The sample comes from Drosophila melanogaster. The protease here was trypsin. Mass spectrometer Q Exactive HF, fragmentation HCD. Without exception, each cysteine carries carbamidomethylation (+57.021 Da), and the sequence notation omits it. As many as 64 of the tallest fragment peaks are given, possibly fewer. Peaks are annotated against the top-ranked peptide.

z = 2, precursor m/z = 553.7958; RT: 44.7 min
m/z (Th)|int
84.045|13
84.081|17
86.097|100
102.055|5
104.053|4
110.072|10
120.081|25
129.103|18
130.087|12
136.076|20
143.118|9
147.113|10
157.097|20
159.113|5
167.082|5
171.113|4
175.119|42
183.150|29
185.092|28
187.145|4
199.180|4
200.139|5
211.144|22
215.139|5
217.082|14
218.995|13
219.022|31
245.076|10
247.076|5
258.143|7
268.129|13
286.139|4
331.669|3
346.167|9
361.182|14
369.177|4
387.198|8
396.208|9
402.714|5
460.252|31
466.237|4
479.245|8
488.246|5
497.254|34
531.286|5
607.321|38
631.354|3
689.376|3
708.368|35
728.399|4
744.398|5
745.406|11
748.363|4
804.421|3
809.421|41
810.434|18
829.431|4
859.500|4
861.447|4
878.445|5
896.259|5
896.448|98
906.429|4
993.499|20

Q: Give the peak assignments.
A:
- y(1)+ +R, 175.119
- y(3)+ +AD, 361.182
- y(4)+ +V, 460.252
- y(5)+ +F, 607.321
- y(6)+ +T, 708.368
- y(7)+ +T, 809.421
- y(8)+ +S, 896.448
- y(9)+ +P, 993.499
- y(9)++, 497.254
- b(2)+ +LP, 211.144
- y(7)-H2O++, 396.208
- y(8)-H2O+, 878.445
- y(9)-H2O++, 488.246
- b(7)-H2O+, 728.399
- a(2)+, 183.150
- int. VA-CO, 143.118
- int. PS-CO, 157.097
- int. PS-H2O, 167.082
- int. VA, 171.113
- int. PS, 185.092
- int. PST-H2O, 268.129
- int. PST, 286.139
- imm(L/I), 86.097
- imm(F), 120.081

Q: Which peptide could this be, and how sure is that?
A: LPSTTFVADR - 99%

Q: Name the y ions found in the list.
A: y1, y3, y4, y5, y6, y7, y8 and y9.

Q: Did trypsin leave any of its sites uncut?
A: Missed cleavages: none.